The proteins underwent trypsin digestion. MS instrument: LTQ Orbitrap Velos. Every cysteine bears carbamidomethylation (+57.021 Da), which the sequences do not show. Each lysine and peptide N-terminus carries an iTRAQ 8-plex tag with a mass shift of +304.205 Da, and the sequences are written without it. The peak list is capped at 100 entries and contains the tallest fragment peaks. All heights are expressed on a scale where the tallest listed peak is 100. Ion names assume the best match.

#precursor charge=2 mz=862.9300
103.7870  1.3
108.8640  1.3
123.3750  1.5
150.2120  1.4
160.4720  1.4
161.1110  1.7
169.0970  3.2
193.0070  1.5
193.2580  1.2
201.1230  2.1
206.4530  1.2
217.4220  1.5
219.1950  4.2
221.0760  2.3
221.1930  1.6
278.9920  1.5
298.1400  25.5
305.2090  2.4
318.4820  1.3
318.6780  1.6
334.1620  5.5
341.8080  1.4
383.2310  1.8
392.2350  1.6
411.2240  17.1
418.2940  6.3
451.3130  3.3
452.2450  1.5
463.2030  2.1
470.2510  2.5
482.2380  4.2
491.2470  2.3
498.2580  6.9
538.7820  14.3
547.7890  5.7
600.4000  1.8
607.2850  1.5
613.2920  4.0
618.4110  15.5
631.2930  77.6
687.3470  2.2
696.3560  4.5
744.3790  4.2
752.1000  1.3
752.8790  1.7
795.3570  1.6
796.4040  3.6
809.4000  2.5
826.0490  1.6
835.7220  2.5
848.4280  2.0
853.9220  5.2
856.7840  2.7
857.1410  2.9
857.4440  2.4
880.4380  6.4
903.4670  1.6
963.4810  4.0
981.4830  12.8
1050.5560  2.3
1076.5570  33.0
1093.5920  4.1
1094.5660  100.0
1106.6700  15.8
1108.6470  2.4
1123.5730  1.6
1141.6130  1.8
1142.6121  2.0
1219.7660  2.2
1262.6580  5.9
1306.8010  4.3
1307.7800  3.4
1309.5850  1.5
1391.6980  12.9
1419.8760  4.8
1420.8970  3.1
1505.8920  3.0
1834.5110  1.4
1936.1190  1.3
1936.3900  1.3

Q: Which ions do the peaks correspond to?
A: 169.0970 int. PA, 201.1230 int. LS, 221.0760 y2, 298.1400 int. PAE, 334.1620 y3, 383.2310 int. ATIP, 411.2240 int. IPAE, 452.2450 b1, 463.2030 y4, 498.2580 int. PAELS, 631.2930 y6, 744.3790 y7, 809.4000 b4, 853.9220 p-H2O^2+, 880.4380 b5, 963.4810 b6-H2O, 981.4830 b6, 1076.5570 b7-H2O, 1094.5660 b7, 1262.6580 b9, 1391.6980 b10

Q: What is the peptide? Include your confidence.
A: M(ox)DELATIPAELSD (prob. 0.99)

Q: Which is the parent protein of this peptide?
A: sn-1-specific diacylglycerol lipase (PTTT1_LOCUS28193, A0A8J9TPC8), residues 551 to 563.

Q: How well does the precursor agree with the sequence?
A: Calculated m/z: 862.9319; error: -2.2 ppm.

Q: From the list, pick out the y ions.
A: y2, y3, y4, y6 and y7.

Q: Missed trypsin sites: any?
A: Missed cleavages: none.